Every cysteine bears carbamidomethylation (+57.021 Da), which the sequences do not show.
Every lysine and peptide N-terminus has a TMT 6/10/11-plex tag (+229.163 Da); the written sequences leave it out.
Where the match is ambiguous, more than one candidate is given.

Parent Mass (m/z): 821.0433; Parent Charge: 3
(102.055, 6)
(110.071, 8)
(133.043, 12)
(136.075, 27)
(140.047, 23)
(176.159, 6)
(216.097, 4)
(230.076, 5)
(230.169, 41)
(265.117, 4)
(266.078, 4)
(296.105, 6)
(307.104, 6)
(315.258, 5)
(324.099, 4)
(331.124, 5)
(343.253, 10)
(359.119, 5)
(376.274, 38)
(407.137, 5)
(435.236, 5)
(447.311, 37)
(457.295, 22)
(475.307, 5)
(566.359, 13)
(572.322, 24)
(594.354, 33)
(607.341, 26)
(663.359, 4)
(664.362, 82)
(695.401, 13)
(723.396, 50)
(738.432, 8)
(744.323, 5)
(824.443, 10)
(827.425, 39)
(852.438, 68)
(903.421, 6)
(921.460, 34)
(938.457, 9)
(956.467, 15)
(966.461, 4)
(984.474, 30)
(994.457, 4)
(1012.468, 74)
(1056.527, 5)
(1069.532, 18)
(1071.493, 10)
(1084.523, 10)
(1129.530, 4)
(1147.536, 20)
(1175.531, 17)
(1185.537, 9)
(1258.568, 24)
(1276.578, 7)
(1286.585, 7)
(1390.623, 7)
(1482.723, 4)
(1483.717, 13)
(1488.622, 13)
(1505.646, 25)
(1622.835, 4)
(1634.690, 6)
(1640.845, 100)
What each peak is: y1 +K (376.274), y2 +A (447.311), y3 +C (607.341), y4 +G (664.362), y5 +Y (827.425), y6 +E (956.467), y7 +D (1071.493), y8 +N (1185.537), y9 +T (1286.585), b1 +L (343.253), b2 +N (457.295), b3 +H (594.354), b4 +E (723.396), b5 +E (852.438), b6 +C (1012.468), b7 +Y (1175.531), b8 +T (1276.578), b9 +N (1390.623), b10 +D (1505.646), b11 +E (1634.690), y6-H2O (938.457), b6-H2O (994.457), b8-H2O (1258.568), b10-NH3 (1488.622), b10-H2O²⁺ (744.323), a1 (315.258), a3 (566.359), a4 (695.401), a5 (824.443), a6 (984.474), a7 (1147.536), internal-TN (216.097), internal-ND (230.076), internal-YT (265.117), internal-CY-CO (296.105), internal-CY (324.099), internal-TND (331.124), internal-NDE (359.119), E immonium (102.055), H immonium (110.071), C(cam) immonium (133.043), Y immonium (136.075), intact tag (230.169)
Proposed sequence: LNHEECYTNDEYGCAK (99%)
Calculated mass: 2460.1092 Da | Matched intensity: 75% | Cleavages seen: 15 of 15 | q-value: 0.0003 | Protein match: Uncharacterized protein (NEMVEDRAFT_v1g233379, A7SMG4) | Residues: 39-54 | Species: Nematostella vectensis | Observed mass: 2460.108 Da

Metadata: Sampled organism(s): Nematostella vectensis. Sample details: material: decellularized mesoglea (extracellular matrix). Digest: trypsin. Measured on Q Exactive.